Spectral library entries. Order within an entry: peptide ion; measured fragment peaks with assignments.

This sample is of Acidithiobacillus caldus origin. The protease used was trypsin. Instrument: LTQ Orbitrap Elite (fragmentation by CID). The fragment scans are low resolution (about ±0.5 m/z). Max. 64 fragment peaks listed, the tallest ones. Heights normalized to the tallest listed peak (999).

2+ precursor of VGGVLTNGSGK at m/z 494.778
157.18	26	b2
186.27	20	?
204.10	15	?
214.11	110	b3
215.11	13	?
239.22	15	?
285.19	356	a4
286.35	42	?
291.22	17	?
299.22	12	?
313.20	226	b4
314.18	30	?
321.19	22	?
327.24	73	?
338.84	23	y7^2
348.22	39	y4
381.37	24	?
396.28	15	?
398.33	96	a5
399.46	18	?
407.97	21	?
416.81	50	y9^2
426.31	174	b5
427.36	29	b5 isotope
428.37	20	?
434.25	16	?
436.33	14	?
445.28	36	?
451.31	105	?
452.31	33	?
458.39	10	?
459.45	12	?
462.26	100	y5
463.22	23	y5 isotope
464.23	18	?
467.31	11	?
472.73	44	?
476.20	18	?
477.32	139	?
484.95	11	?
486.01	999	precursor-H2O^2
486.89	36	?
509.38	48	b6-H2O
527.36	22	b6
563.34	481	y6
564.32	81	y6 isotope
620.60	17	?
658.41	27	y7-H2O
659.41	17	?
675.39	22	?
676.42	889	y7
677.39	241	y7 isotope
750.49	47	?
751.44	14	?
775.47	33	y8
785.46	12	?
825.47	11	?
832.54	119	y9
833.50	47	y9 isotope
842.43	11	?
851.49	22	?
861.54	12	?
889.54	99	y10
890.46	39	y10 isotope
Assignment confidence: 99%

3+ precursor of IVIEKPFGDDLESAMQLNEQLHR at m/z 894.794
442.32	56	?
455.28	47	?
458.31	67	?
575.45	48	?
581.58	59	?
586.95	516	?
598.44	262	?
599.35	48	?
635.91	52	?
664.12	76	?
721.29	48	?
731.60	78	?
737.59	47	?
743.43	67	?
744.50	78	?
748.35	51	?
786.42	53	?
787.23	70	?
795.47	49	?
796.67	120	y6
797.46	46	?
802.73	50	?
818.80	50	?
824.39	250	y21^3
829.78	66	?
837.79	56	?
851.39	148	?
852.56	54	?
857.70	93	?
862.42	48	?
864.43	77	?
865.16	56	?
865.92	55	?
873.37	94	?
874.18	910	?
875.55	48	?
876.54	122	?
877.49	202	?
878.40	107	?
880.49	108	?
885.40	82	?
886.05	205	?
886.96	498	b16^2
887.57	95	?
909.73	64	?
935.82	47	?
999.55	67	b9
1037.60	46	y8
1042.08	66	?
1042.91	64	?
1050.86	999	y18^2
1051.73	391	?
1114.73	133	y19^2 or b10
1115.53	103	?
1168.82	50	?
1170.49	49	?
1172.88	56	?
1179.41	71	?
1180.25	46	?
1235.92	78	?
1236.99	59	?
1254.99	81	b22^2
1328.69	52	?
1353.79	53	?
Assignment confidence: 99%

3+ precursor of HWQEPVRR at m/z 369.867
110.17	44	?
173.29	18	?
175.07	30	y1
201.24	24	?
206.02	12	?
255.64	24	?
264.18	253	y4^2
264.83	61	?
296.18	37	a2
297.11	19	?
303.20	15	?
318.47	15	?
324.15	52	b2
325.12	29	?
328.99	13	?
331.41	19	?
337.59	21	?
347.18	12	?
348.45	22	?
350.37	37	?
351.60	15	?
352.28	16	?
353.13	38	?
355.13	18	?
356.05	40	?
357.08	13	?
358.32	18	?
359.44	20	?
360.35	18	?
361.41	175	?
363.22	19	?
364.32	91	?
383.94	71	?
384.74	20	?
392.83	126	y6^2
393.55	41	?
402.49	13	?
409.23	20	?
413.49	12	?
420.76	140	?
426.75	205	?
434.29	17	?
439.62	22	?
443.95	46	?
449.79	229	?
453.29	60	?
455.89	423	?
459.03	103	?
467.63	39	?
468.57	30	?
476.56	28	?
477.47	32	?
486.00	999	y7^2
486.99	85	?
503.99	31	?
510.32	16	?
527.36	12	?
530.06	15	?
538.65	13	?
546.26	18	?
581.32	63	b4
582.21	18	b4 isotope
588.48	12	?
610.23	15	?
Assignment confidence: 99%

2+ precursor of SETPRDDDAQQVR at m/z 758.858
265.07	48	?
280.94	488	?
281.95	94	?
324.95	43	?
327.08	44	?
340.91	174	?
342.08	75	?
355.18	39	?
356.23	38	?
386.45	30	?
415.09	83	b4
416.21	40	?
429.02	145	?
430.20	50	?
473.10	41	?
503.20	235	?
504.04	81	?
513.36	43	y4-NH3
518.31	54	?
532.38	32	?
540.38	40	?
582.47	37	?
584.31	47	y5-NH3
586.34	45	?
587.40	53	?
591.87	31	?
600.19	40	?
601.29	556	y5
602.49	107	y5 isotope
611.30	36	?
612.36	56	?
622.41	36	?
629.21	131	?
630.50	51	?
632.63	32	?
642.29	87	?
650.97	595	y11^2
668.86	49	?
669.83	50	?
682.41	33	?
686.33	66	b6
694.29	149	?
696.28	35	?
700.40	36	?
715.37	125	y12^2
716.54	270	y6
717.61	68	y6 isotope
723.38	39	?
728.10	33	?
732.85	999	?
737.00	314	?
740.36	176	?
741.27	337	?
742.32	234	?
745.13	50	?
750.10	315	precursor-H2O^2
801.35	161	b7
872.42	32	?
916.42	371	b8
917.59	146	b8 isotope
928.39	32	y8-H2O
987.62	41	?
1183.73	39	?
1342.73	32	b12
Assignment confidence: 99%

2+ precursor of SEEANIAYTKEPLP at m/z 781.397
350.27	75	?
353.94	48	?
444.34	27	?
469.23	42	?
497.22	31	?
506.01	125	?
507.07	35	?
520.16	56	?
533.27	41	?
536.79	72	?
565.38	25	y5-H2O
583.23	38	y5
588.35	25	?
604.38	25	?
605.28	30	?
606.76	69	?
627.23	37	b6-NH3
630.95	26	?
634.27	29	?
644.24	49	b6
648.29	39	?
656.30	25	?
659.18	43	?
664.32	34	?
665.31	66	?
667.32	64	?
684.38	58	y6
688.07	50	?
689.45	38	?
698.38	25	b7-NH3
705.18	41	?
706.27	43	?
707.84	67	?
710.20	44	?
713.00	55	?
715.21	174	b7
721.73	241	?
723.88	303	b13^2
737.38	82	?
738.40	528	?
745.59	33	?
746.38	28	?
748.48	48	?
750.41	57	?
751.52	26	?
759.03	69	?
762.33	73	?
763.34	213	?
764.35	999	?
765.22	25	?
771.28	32	?
772.11	223	precursor-H2O^2
772.95	31	?
847.45	51	y7
878.40	24	b8
918.47	88	y8
946.43	30	?
1047.55	34	?
1065.48	196	?
1066.44	24	?
1212.63	35	?
1236.59	69	b11
1329.55	37	?
1446.68	77	b13
Assignment confidence: 99%